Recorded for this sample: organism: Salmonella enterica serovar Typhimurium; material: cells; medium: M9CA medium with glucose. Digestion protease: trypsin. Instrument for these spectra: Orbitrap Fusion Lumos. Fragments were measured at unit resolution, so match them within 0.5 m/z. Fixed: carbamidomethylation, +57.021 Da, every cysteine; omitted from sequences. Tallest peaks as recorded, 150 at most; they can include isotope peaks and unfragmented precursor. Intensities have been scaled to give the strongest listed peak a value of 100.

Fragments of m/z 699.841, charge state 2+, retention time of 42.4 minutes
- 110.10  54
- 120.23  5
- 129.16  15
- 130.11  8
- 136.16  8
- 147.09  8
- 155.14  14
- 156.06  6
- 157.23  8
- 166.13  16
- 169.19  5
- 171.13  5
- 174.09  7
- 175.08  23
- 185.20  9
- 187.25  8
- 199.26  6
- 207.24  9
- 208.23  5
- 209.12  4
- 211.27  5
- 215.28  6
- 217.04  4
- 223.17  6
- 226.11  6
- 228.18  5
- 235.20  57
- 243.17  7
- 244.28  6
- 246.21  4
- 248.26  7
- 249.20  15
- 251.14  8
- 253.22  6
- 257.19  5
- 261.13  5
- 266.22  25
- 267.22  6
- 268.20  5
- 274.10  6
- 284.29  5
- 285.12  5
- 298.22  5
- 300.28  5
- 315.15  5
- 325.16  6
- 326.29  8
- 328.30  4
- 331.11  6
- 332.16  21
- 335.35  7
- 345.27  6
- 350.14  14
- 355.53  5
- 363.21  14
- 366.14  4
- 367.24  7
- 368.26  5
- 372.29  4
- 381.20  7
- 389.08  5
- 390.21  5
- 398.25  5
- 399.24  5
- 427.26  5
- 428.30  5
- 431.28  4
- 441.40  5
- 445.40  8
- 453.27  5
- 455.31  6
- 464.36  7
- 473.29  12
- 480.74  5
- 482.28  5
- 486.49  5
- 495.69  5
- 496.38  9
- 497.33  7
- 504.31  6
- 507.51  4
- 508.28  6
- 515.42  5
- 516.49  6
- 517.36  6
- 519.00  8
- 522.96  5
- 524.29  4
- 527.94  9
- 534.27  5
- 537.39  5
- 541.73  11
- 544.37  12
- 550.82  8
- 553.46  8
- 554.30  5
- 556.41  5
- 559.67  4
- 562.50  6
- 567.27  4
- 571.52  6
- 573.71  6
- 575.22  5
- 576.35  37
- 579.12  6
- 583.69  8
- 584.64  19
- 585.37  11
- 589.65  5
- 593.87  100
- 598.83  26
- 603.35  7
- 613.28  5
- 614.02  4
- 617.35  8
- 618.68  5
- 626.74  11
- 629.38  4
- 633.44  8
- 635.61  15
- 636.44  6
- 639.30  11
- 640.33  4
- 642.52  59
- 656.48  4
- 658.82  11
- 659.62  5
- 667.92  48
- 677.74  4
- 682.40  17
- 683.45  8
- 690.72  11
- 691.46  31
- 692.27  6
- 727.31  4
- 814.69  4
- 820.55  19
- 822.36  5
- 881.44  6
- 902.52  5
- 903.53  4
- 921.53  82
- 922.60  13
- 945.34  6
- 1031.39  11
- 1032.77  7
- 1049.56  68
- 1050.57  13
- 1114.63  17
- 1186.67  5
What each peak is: 175.08 y1 | 345.27 y3 | 473.29 y4 | 544.37 y5 | 691.46 y6 | 820.55 y7 | 921.53 y8 | 1049.56 y9 | 1186.67 y10 | 593.87 y10^2 | 642.52 y11^2 | 350.14 b3 | 527.94 b9^2 | 257.19 y2-NH3 | 455.31 y4-H2O | 332.16 b3-H2O | 185.20 a2 | 690.72 prec-H2O^2 | 110.10 imm(H) | 692.27 y6 M+1 | 922.60 y8 M+1 | 1050.57 y9 M+1
Candidates:
1. DPHQTEFAQAVR, confident
PTMs: none
Formula: C60H91N19O20
Theoretical neutral mass: 1397.6688 Da
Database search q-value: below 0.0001